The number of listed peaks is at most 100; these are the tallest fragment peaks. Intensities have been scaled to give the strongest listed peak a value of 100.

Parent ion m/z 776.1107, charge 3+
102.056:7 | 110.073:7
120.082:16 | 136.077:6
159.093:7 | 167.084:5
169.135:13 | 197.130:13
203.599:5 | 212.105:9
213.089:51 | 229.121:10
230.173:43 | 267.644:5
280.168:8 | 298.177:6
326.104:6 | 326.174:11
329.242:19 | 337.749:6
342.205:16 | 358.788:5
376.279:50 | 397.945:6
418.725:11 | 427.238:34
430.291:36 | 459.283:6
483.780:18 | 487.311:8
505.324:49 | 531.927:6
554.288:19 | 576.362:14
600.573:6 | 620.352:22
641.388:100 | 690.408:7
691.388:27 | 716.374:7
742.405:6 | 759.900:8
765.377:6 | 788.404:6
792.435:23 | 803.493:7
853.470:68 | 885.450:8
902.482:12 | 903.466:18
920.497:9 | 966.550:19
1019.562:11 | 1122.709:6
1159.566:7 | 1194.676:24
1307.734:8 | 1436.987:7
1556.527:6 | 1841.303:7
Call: [TMT6plex]-VTPNPDLLDLVQTADEK[TMT6plex]
Conf.: high
Modified residues: a TMT 6/10/11-plex tag on the N-terminus and a TMT 6/10/11-plex tag on K17
Elemental formula: C97[13C]8H174N22[15N]2O34
Intensity explained: 68%
Bond coverage: 13 of 16
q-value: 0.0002
Measured neutral mass: 2325.310 Da
Order taken from the database: P3-N4, P5-D6, L8-D9
Peak annotations:
imm E: 102.056
internal PN: 212.105
internal PD: 213.089
internal DL: 229.121
cleaved tag: 230.173
internal PDL: 326.174
b1: 329.242
internal DLL: 342.205
y1: 376.279
b2: 430.291
y2-H2O: 487.311
y2: 505.324
internal PDLLD: 554.288
y3: 620.352
b4: 641.388
y4: 691.388
y5: 792.435
b6: 853.470
y6-H2O: 902.482
y6-NH3: 903.466
y6: 920.497
b7: 966.550
y7: 1019.562
b9: 1194.676

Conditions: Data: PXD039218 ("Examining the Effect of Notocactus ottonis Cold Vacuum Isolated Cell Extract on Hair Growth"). Experimental condition: organism: Mus musculus; material: skin; treatment: vehicle (propylene glycol, ethanol, water); time: 1 week; fraction: 4. Proteins were subjected to digestion with trypsin. Instrument: Q Exactive, HCD.